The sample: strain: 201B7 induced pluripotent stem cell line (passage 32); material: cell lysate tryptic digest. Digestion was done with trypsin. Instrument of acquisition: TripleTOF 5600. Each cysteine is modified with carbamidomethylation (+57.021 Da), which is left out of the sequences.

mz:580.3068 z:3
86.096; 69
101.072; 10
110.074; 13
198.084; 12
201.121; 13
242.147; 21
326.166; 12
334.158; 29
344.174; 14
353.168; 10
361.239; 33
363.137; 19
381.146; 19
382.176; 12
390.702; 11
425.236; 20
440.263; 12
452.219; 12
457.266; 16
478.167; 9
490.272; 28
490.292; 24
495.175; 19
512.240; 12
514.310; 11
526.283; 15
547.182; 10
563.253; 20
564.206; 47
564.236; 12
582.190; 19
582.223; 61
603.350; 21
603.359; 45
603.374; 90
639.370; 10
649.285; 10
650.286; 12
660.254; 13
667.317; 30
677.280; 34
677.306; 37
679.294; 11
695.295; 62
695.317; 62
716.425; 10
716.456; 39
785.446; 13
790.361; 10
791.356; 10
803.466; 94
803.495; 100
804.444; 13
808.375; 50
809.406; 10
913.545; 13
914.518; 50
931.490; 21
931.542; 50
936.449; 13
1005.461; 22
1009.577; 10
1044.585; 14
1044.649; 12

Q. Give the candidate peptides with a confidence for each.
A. NEHNSILQSLLETLK
Estimated confidence: very high

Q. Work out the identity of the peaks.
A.
361.239  y_3+ +TLK
490.292  y_4+ +E
603.374  y_5+ +L
716.456  y_6+ +L
803.495  y_7+ +S
931.542  y_8+ +Q
1044.649  y_9+ +L
381.146  b_3+ +NEH
582.223  b_5+ +NS
695.317  b_6+ +I
936.449  b_8+ +LQ
512.240  b_9++ +S
913.545  y_8-H2O+
914.518  y_8-NH3+
457.266  y_8-H2O++
514.310  y_9-NH3++
804.444  y_14-NH3++
363.137  b_3-H2O+
478.167  b_4-NH3+
564.206  b_5-H2O+
677.306  b_6-H2O+
791.356  b_7-NH3+
1005.461  b_9-H2O+
667.317  a_6+
201.121  int(SI)
86.096  Imm-L/I
101.072  Imm-Q
110.074  Imm-H

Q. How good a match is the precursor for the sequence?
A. Taking 580.3160 as the calculated m/z, the error equals -15.8 ppm.

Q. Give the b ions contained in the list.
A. b3, b5, b6, b8 and b9.

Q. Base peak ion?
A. At m/z 803.495: y_7+, corresponding to the last 7 residues (SLLETLK), charge 1+.